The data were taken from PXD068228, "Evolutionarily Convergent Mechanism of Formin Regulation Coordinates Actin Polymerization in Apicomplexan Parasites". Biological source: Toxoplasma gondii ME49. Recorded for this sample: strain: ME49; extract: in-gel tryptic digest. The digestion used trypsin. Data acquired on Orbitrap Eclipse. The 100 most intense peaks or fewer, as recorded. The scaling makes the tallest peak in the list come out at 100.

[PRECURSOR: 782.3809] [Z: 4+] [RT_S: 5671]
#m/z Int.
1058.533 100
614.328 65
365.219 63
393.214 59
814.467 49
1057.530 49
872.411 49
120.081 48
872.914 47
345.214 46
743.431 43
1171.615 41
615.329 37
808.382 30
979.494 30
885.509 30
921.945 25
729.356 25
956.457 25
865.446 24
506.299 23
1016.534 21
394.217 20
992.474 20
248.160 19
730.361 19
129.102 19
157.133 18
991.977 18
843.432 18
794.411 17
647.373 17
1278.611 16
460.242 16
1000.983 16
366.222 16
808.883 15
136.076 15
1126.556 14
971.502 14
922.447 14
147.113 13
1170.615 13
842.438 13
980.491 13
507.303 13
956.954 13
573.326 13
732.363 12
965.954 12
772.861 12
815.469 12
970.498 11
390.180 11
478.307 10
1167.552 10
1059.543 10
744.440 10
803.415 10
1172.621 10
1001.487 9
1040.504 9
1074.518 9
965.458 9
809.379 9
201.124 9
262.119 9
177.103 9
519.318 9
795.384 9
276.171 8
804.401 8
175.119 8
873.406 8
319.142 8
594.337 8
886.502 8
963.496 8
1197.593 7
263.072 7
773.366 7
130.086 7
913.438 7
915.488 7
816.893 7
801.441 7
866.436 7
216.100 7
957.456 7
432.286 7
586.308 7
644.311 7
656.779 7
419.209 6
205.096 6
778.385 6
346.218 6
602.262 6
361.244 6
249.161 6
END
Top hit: FKQDAAAAAEAADHFAQVSAFNAM[Oxidation]QSALTK [confident]
Theoretical neutral mass: 3125.4876 Da; Error: +2.2 ppm; Intensity explained: 37%; Species: Toxoplasma gondii; Residues the ladder does not order: F1-K2, Q3-A7, A9-A11, A12-F15
Assigned peaks:
b17(2+)	872.41
imm F	120.08
b17(2+) 13C	872.91
b16(2+)	808.38
y9	979.49
b18(2+)	921.95
b19-H2O(2+)	956.46
y8	865.45
b20-H2O(2+) 13C	992.47
y2	248.16
y1-H2O	129.10
b20-H2O(2+)	991.98
y7	794.41
y6	647.37
b20(2+)	1000.98
b16(2+) 13C	808.88
y10	1126.56
b18(2+) 13C	922.45
y1	147.11
y9 13C	980.49
b19-H2O(2+) 13C	956.95
b7	732.36
b19(2+) 13C	965.95
b15(2+)	772.86
b8	803.42
b20(2+) 13C	1001.49
b11	1074.52
b19(2+)	965.46
b16(2+) 13C2	809.38
y5	519.32
b2	276.17
y11	1197.59
b15(2+) 13C	773.37
y1-NH3	130.09
b18-NH3(2+)	913.44
y9-CH4SO	915.49
b19-H2O(2+) 13C2	957.46
y4	432.29
b6-NH3	644.31
b23(3+)	778.39
y3	361.24
y2 13C	249.16
Probably mixed in: GFNAQTGEYVDM[Oxidation]MAAGIIDPTK (3+), giving b2 205.10, b3 319.14, y3 345.21, b4 390.18, y4 460.24, y5 573.33, y7 743.43, y8 814.47, y9 885.51, y12 1278.61